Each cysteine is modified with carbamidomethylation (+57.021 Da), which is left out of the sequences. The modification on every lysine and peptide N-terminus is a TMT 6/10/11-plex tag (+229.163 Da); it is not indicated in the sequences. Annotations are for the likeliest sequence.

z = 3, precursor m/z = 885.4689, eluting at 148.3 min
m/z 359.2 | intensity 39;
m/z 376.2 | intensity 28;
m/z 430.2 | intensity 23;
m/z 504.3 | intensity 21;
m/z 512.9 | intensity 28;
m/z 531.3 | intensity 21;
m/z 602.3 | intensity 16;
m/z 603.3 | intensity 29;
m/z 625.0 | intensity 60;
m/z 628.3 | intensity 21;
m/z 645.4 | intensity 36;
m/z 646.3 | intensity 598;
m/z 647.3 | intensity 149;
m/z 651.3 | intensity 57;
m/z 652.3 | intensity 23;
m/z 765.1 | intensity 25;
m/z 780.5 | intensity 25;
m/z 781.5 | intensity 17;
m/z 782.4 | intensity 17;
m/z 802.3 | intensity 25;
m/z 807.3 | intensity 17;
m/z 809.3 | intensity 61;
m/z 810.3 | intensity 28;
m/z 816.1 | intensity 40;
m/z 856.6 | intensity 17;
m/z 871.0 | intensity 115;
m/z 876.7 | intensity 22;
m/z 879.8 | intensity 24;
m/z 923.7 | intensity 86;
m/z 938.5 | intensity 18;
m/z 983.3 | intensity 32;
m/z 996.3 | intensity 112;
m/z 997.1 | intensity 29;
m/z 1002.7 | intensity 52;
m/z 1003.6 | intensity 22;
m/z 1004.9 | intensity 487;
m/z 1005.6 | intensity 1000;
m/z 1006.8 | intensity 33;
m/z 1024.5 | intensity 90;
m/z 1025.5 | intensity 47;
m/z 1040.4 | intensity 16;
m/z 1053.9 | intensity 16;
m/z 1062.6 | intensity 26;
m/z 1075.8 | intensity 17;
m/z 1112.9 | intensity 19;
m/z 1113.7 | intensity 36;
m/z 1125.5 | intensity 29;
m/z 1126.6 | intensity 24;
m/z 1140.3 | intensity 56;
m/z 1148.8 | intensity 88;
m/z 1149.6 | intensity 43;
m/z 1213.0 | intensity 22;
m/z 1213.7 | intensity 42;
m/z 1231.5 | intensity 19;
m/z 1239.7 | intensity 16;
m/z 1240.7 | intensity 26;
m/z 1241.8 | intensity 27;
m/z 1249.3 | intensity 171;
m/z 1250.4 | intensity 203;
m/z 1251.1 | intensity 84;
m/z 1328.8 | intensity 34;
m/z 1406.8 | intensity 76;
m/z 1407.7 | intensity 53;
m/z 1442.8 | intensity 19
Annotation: 376.2 (y1); 430.2 (b2); 504.3 (y2); 512.9 (y6^2+); 531.3 (b3); 625.0 (b8^2+); 628.3 (b4-H2O); 646.3 (b4); 647.3 (b4 13C); 651.3 (y3); 652.3 (y3 13C); 780.5 (y4); 809.3 (b5); 810.3 (b5 13C); 816.1 (b12^2+); 923.7 (y13^2+); 996.3 (y14-H2O^2+ or y14-NH3^2+); 1004.9 (y14^2+); 1024.5 (y6); 1025.5 (y6 13C); 1062.6 (y15^2+); 1125.5 (y7); 1126.6 (y7 13C); 1148.8 (y17^2+); 1406.8 (y10); 1407.7 (y10 13C)
Putative IDs:
#1 EATDYPWRPALTPFEFQK [99%]
Modified residues: only the fixed ones
Molecular formula: C120[13C]8H186N26[15N]2O33
Error: -3.7 ppm
Backbone bonds with an ion: 12 of 17
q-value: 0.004
From protein: Laminin subunit gamma-1 (LAMC1, P11047)
Protein positions: 629-646
Species: Homo sapiens
Measured neutral mass: 2653.385 Da
Cleavage: one end was not made by the enzyme

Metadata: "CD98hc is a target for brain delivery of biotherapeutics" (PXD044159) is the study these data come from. Biological source: Homo sapiens. For digestion, trypsin was used. Mass spectrometer: Orbitrap Fusion. Fragmentation method: CID. Fragment m/z values are accurate only to about 0.5.